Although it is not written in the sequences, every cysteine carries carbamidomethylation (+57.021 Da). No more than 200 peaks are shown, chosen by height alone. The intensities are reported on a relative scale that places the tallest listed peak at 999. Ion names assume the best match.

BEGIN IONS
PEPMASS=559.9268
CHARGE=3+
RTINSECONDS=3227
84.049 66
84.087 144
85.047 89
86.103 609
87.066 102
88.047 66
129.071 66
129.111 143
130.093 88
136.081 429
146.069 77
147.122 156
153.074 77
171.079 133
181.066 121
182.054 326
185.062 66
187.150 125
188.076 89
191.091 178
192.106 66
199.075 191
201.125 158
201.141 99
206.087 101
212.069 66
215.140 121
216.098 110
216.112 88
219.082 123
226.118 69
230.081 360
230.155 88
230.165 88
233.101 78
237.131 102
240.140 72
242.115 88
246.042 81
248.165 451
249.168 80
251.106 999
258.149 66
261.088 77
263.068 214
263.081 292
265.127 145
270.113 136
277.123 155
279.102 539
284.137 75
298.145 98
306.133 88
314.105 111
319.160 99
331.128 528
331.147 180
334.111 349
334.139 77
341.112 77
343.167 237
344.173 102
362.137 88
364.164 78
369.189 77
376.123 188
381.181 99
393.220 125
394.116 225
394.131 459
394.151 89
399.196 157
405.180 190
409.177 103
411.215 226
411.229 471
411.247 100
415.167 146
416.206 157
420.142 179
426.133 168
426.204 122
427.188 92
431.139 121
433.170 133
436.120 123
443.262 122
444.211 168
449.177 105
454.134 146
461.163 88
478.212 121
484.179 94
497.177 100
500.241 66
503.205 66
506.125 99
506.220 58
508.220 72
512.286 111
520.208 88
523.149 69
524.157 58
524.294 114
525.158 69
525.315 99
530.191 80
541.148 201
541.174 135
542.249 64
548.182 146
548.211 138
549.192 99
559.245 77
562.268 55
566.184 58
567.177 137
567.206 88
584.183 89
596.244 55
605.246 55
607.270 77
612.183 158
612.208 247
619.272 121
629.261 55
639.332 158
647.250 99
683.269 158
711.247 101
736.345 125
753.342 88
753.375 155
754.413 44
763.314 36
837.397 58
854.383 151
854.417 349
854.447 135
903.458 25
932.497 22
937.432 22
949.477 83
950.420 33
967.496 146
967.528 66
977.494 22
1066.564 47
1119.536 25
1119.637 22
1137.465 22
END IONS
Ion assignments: 248.165: y2 +TK, 411.229: y3 +Y, 524.294: y4 +I, 639.332: y5 +D, 753.375: y6 +N, 854.417: y7 +T, 967.496: y8 +I, 1066.564: y9 +V, 279.102: b2 +DY, 394.131: b3 +D, 541.148: b4 +M[Oxidation], 612.208: b5 +A, 711.247: b6 +V, 230.155: y2-H2O, 393.220: y3-H2O, 736.345: y6-NH3, 837.397: y7-NH3, 949.477: y8-H2O, 1119.637: y10-H2O, 261.088: b2-H2O, 376.123: b3-H2O, 523.149: b4-H2O, 1137.465: b10-NH3, 251.106: a2, 683.269: a6, 331.128: int TND, 334.111: int DM[Oxidation]A, 426.133: int YDM[Oxidation], 433.170: int DM[Oxidation]AV, 444.211: int ITND, 506.220: int NDIY, 249.168: y2 13C
Likeliest peptide: DYDM[Oxidation]AVITNDIYTK [99%]
Molecular formula: C73H112N16O27S | Share of listed intensity explained: 34% | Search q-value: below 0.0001 | Protein match: Urease accessory protein UreG (ureG, Q09066) | Residues: 28-41 | Measured neutral mass: 1676.759 Da

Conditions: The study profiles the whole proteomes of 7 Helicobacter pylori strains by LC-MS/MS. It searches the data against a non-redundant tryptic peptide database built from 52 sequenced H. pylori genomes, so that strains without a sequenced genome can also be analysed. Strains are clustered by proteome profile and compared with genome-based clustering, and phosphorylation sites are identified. Sample details: organism: Helicobacter pylori. Digestion protease: trypsin.